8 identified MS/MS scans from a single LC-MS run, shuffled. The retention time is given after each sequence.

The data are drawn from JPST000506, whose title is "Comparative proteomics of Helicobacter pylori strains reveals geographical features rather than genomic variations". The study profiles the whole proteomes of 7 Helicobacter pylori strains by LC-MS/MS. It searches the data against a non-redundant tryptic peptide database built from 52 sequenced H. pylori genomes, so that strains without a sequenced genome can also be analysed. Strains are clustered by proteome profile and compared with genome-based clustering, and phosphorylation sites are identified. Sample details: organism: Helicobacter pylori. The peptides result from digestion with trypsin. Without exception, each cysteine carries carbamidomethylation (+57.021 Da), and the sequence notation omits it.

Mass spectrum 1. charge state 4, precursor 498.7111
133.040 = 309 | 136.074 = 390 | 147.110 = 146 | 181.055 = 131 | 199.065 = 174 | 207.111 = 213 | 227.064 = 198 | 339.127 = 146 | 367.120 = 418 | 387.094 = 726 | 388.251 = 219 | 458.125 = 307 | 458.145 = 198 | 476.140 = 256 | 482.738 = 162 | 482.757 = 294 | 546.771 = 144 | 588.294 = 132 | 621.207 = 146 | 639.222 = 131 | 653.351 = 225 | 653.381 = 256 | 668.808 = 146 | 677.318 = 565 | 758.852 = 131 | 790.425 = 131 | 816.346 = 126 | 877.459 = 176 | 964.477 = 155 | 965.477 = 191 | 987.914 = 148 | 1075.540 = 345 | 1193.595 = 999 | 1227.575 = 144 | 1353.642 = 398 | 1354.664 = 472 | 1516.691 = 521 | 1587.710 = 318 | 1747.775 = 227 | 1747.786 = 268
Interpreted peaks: 1193.595 [y11]; 387.094 [b3-H2O]; 677.318 [y12 2+]; 1516.691 [y13]; 1353.642 [y12]; 136.074 [immonium Y]; 1075.540 [y10-NH3]; 1587.710 [y14]; 133.040 [immonium C(cam)]; 458.125 [b4-H2O]; 482.757 [y9 2+]; 653.381 [y6]; 476.140 [b4]; 1747.775 [y15]; 388.251 [y4]; 227.064 [b2-H2O]; 877.459 [y8]; 964.477 [y9]; 621.207 [b5-H2O]; 147.110 [y1]; 668.808 [y12-NH3 2+]; 546.771 [y10 2+]; 588.294 [y11-H2O 2+]; 758.852 [y13 2+]; 790.425 [y7]
Top candidate: EDCAYCTQSSHHQGAIK
Estimated confidence: very high
Eluted at 91.4 min

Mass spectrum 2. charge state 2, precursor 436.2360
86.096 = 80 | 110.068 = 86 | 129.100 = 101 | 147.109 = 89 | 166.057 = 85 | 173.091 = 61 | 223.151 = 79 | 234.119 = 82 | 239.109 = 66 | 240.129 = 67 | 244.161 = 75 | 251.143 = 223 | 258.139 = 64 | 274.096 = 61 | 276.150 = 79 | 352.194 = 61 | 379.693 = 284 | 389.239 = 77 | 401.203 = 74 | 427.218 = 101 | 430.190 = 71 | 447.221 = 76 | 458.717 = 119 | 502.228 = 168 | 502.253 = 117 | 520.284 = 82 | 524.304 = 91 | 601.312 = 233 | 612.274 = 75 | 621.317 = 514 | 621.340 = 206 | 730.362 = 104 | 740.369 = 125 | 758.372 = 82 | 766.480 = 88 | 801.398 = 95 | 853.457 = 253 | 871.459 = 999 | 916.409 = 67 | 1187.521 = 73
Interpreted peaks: 871.459 [precursor]; 621.317 [y5]; 379.693 [y6 2+]; 251.143 [b2]; 740.369 [y6-H2O]; 129.100 [y1-H2O]; 147.109 [y1]; 110.068 [immonium H]; 520.284 [y4]; 758.372 [y6]; 86.096 [immonium L/I]; 223.151 [a2]; 276.150 [y2]; 389.239 [y3]; 258.139 [y2-H2O]; 352.194 [b3]
Top candidate: IHTMLEK
Estimated confidence: very high
Eluted at 107.8 min

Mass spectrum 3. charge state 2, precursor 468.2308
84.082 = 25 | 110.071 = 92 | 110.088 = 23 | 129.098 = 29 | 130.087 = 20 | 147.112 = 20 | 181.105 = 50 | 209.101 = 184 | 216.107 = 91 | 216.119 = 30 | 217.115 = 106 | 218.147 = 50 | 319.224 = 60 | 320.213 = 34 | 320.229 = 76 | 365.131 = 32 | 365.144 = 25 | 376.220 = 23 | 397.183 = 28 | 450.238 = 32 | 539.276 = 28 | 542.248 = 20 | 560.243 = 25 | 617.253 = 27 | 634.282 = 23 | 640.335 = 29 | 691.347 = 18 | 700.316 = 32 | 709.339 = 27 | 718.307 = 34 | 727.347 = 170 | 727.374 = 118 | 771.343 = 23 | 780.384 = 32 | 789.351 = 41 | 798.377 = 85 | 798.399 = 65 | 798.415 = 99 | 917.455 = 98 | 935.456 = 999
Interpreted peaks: 935.456 [precursor]; 209.101 [b2]; 727.374 [y7]; 110.071 [immonium H]; 798.399 [y8]; 218.147 [y2]; 181.105 [a2]; 789.351 [b8]; 718.307 [b7]; 700.316 [b7-H2O]; 780.384 [y8-H2O]; 640.335 [y6]; 539.276 [y5]; 397.183 [b4]; 709.339 [y7-H2O]; 560.243 [b5]; 376.220 [y4]; 771.343 [b8-H2O]; 130.087 [y1-NH3]; 147.112 [y1]
Top candidate: HASTYGTAK
Estimated confidence: very high
Eluted at 56.1 min

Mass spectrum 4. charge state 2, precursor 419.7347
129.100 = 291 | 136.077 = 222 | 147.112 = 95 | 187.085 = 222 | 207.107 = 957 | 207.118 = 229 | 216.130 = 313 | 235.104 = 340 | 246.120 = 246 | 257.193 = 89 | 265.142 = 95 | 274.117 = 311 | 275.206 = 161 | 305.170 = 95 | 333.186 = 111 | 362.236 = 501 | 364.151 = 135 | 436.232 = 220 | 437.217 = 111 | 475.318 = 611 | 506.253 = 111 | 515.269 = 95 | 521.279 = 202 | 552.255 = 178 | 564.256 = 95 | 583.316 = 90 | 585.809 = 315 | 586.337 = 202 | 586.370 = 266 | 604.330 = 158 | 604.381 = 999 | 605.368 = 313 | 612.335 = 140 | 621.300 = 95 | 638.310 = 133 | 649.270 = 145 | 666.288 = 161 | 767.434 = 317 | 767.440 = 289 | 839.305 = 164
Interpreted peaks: 207.107 [a2]; 475.318 [y4]; 362.236 [y3]; 235.104 [b2]; 767.434 [y6]; 129.100 [y1-H2O]; 136.077 [immonium Y]; 275.206 [y2]; 364.151 [b3]; 564.256 [b5]; 147.112 [y1]; 257.193 [y2-H2O]
Top candidate: AYEISKK
Estimated confidence: very high
Eluted at 72.6 min

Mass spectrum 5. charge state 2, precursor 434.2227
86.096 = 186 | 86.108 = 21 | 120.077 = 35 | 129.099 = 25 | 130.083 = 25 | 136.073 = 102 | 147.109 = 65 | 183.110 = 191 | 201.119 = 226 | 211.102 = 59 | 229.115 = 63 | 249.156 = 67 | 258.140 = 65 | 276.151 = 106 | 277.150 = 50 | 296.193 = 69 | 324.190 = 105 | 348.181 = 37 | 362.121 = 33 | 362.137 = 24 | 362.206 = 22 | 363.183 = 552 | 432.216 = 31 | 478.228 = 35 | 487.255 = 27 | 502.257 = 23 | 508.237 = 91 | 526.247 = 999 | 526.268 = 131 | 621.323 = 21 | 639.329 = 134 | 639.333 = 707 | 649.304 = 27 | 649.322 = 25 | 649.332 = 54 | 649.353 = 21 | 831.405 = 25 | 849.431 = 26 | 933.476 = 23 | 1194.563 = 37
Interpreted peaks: 526.247 [y4]; 639.333 [y5]; 363.183 [y3]; 201.119 [a2]; 86.096 [immonium L/I]; 276.151 [y2]; 324.190 [b3-H2O]; 136.073 [immonium Y]; 508.237 [y4-H2O]; 249.156 [internal IY-CO]; 258.140 [y2-H2O]; 147.109 [y1]; 229.115 [b2]; 211.102 [b2-H2O]; 277.150 [internal IY]; 487.255 [b4-H2O]; 130.083 [y1-NH3]; 129.099 [y1-H2O]; 621.323 [y5-H2O]
Top candidate: EVIYSEK
Estimated confidence: very high
Eluted at 106.9 min

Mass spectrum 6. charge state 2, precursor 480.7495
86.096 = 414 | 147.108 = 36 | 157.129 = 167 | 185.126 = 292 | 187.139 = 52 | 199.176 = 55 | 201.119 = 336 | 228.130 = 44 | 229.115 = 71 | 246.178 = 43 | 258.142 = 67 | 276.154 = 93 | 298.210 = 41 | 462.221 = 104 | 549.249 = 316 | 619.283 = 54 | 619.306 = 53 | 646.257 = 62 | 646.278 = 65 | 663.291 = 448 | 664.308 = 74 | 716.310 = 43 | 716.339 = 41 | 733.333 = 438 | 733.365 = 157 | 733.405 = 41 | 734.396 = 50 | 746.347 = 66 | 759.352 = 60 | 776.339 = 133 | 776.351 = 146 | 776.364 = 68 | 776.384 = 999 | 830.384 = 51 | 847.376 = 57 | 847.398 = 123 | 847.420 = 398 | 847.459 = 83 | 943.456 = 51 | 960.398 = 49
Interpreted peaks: 776.384 [y7]; 663.291 [y6]; 86.096 [immonium L/I]; 847.420 [y8]; 549.249 [y5]; 185.126 [b2]; 462.221 [y4]; 276.154 [y2]; 258.142 [y2-H2O]; 646.278 [y6-NH3]; 759.352 [y7-NH3]; 830.384 [y8-NH3]; 298.210 [b3]
Top candidate: LALNSGEEK
Estimated confidence: very high
Eluted at 108.5 min

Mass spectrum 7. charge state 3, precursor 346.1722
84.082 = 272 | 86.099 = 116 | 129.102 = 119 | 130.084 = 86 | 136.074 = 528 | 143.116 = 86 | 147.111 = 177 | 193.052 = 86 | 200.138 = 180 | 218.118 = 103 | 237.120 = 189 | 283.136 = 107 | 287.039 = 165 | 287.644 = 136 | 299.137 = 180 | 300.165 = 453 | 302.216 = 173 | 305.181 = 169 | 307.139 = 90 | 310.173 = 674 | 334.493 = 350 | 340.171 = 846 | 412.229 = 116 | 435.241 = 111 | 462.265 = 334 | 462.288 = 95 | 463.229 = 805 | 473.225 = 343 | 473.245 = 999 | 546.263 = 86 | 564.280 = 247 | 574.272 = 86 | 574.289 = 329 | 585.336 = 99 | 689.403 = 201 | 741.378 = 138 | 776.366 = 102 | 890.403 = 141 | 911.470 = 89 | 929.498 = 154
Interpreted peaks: 473.245 [y3]; 340.171 [precursor-H2O 3+]; 463.229 [b5]; 310.173 [y2]; 136.074 [immonium Y]; 300.165 [b4]; 574.289 [y4]; 84.082 [immonium K-NH3]; 564.280 [b6]; 237.120 [y3 2+]; 147.111 [y1]; 890.403 [b8]; 287.644 [y4 2+]; 129.102 [y1-H2O]; 283.136 [b4-NH3]; 776.366 [y6-H2O]; 546.263 [b6-H2O]; 130.084 [y1-NH3]
Top candidate: KGGGYTYYK
Estimated confidence: very high
Eluted at 101.5 min

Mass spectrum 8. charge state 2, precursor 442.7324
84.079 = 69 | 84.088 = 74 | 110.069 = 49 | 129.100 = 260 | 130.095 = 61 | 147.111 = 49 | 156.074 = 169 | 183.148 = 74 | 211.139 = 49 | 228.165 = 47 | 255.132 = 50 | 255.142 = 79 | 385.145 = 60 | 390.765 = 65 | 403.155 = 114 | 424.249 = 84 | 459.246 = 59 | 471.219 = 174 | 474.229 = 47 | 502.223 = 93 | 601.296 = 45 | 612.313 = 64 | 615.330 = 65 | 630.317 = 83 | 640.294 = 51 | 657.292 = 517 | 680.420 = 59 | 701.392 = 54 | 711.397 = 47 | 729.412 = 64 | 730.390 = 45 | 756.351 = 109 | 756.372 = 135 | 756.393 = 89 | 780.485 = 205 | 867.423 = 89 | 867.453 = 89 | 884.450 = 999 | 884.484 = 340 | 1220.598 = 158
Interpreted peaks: 884.450 [precursor]; 657.292 [y5]; 471.219 [y4]; 156.074 [y1]; 403.155 [internal WSE]; 502.223 [internal VWSE]; 630.317 [b5]; 255.142 [y2]; 84.079 [immonium K-NH3]; 612.313 [b5-H2O]; 385.145 [internal WSE-H2O]; 110.069 [immonium H]; 211.139 [b2-NH3]; 228.165 [b2]
Top candidate: KVWSEVH
Estimated confidence: very high
Eluted at 105.6 min